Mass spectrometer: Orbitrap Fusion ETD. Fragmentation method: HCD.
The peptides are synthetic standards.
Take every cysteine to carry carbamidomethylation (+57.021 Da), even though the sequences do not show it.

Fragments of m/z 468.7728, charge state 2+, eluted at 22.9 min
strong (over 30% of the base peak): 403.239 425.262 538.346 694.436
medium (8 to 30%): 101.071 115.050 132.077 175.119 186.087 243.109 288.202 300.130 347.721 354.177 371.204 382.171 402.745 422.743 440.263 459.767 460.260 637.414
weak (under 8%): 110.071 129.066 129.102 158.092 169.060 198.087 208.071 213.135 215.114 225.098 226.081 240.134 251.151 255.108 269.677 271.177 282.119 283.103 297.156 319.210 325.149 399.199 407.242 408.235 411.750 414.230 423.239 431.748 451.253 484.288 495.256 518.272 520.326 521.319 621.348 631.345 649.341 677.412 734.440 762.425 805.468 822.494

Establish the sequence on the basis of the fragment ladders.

The precursor sits at m/z 468.7728 with charge 2+, so the neutral mass is 935.531 Da.

y ions, from the C-terminus, starting at water plus a proton (19.018):
y1 175.119: +156.101 = R
y2 288.202: +113.083 = L/I
y3 425.262: +137.060 = H
y4 538.346: +113.084 = L/I
y5 637.414: +99.068 = V
y6 694.436: +57.022 = G
y7 822.494: +128.058 = Q
How far from the last y ion to MH+? 114.04 = perhaps N, or G + G

b ions, from the N-terminus, starting at a proton (1.007):
b 115.050: +114.043 = perhaps N, or G + G
b 243.109: +128.059 = Q
b 300.130: +57.021 = G
b 399.199: +99.069 = V
b 649.341: +250.142 = a gap consistent with H + L/I
b 762.425: +113.084 = L/I
Step from the final b ion to the whole peptide (MH+ - H2O): 156.10 = R

Reading, N- to C-terminus: [114.043 Da]QGVLHLR (unresolved stretches are given as masses). L stands for leucine or isoleucine, which have the same mass.

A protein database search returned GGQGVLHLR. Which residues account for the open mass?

GG accounts for the 114.043 gap (calc. 114.043).
Calculated mass 935.530 Da; observed 935.531 Da.

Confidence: 99%
Peak identities: imm. Q 101.07, imm. H 110.07, b2 115.05, y1-NH3 158.09, y1 175.12, internal GQ 186.09, a3 215.11, b3-H2O 225.10, b3-NH3 226.08, b3 243.11, internal LH 251.15, y4++ 269.68, y2-NH3 271.18, b4-H2O 282.12, b4-NH3 283.10, y2 288.20, b4 300.13, y5++ 319.21, y6++ 347.72, a5 371.20, b5-NH3 382.17, b5 399.20, y7-NH3++ 403.24, internal GVLH 407.24, y3-NH3 408.24, y7++ 411.75, y3 425.26, y8-NH3++ 431.75, y8++ 440.26, precursor-H2O++ 459.77, precursor-NH3++ 460.26, b6-NH3 495.26, y4-NH3 521.32, y4 538.35, a7 621.35, y5 637.41, b7 649.34, y6-NH3 677.41, y6 694.44, a8 734.44, b8 762.43, y7-NH3 805.47, y7 822.49